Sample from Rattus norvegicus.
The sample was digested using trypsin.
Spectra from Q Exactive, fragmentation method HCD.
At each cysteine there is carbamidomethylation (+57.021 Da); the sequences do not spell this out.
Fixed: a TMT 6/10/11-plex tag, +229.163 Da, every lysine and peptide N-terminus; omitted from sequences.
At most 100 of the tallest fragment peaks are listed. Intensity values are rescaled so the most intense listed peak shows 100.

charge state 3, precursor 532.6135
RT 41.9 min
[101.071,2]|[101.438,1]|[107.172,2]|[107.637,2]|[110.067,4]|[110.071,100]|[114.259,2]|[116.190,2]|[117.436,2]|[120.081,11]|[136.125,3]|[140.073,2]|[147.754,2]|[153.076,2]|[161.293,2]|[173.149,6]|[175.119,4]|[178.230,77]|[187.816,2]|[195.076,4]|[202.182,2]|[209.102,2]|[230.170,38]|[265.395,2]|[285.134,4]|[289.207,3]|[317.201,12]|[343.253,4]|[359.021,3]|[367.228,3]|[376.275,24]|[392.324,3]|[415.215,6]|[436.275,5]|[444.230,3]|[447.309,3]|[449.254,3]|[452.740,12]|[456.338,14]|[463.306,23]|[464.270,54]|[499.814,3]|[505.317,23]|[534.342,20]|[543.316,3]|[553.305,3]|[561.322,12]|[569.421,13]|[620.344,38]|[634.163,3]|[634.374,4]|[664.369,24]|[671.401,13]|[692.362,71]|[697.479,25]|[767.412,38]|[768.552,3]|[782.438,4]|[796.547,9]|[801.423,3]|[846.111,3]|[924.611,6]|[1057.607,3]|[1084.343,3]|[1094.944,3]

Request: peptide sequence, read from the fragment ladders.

The precursor m/z of 532.6135 at charge 3+ translates to a neutral mass of 1594.819 Da.

y ions, from the C-terminus, starting at water plus a proton (19.018):
y1 376.275: +357.257 = K(+229.16)
y2 505.317: +129.042 = E
y3 620.344: +115.027 = D
y4 767.412: +147.068 = F
Subtracting the last y ion from MH+: 828.41 = residues not identified by this step

b series, read from the N-terminus, beginning at a proton (1.007):
b1 317.201: +316.194 = S with the terminal +229.16
b2 464.270: +147.069 = F
b3 561.322: +97.052 = P
b4 692.362: +131.040 = M

The complement of y 767.412 lies 137.06 from b 692.362: H

The peptide SFPMHFDEK is the match, with a theoretical mass of 1594.822 Da.

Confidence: confident
What each peak is:
| m/z | ion |
|---|---|
| 376.28 | y1 |
| 505.32 | y2 |
| 620.34 | y3 |
| 767.41 | y4 |
| 452.74 | y5^2 |
| 317.20 | b1 |
| 464.27 | b2 |
| 561.32 | b3 |
| 692.36 | b4 |
| 415.22 | b5^2 |
| 444.23 | y5-NH3^2 |
| 543.32 | b3-H2O |
| 289.21 | a1 |
| 436.28 | a2 |
| 664.37 | a4 |
| 285.13 | internal-HF |
| 110.07 | imm. H |
| 120.08 | imm. F |
| 230.17 | tag ion |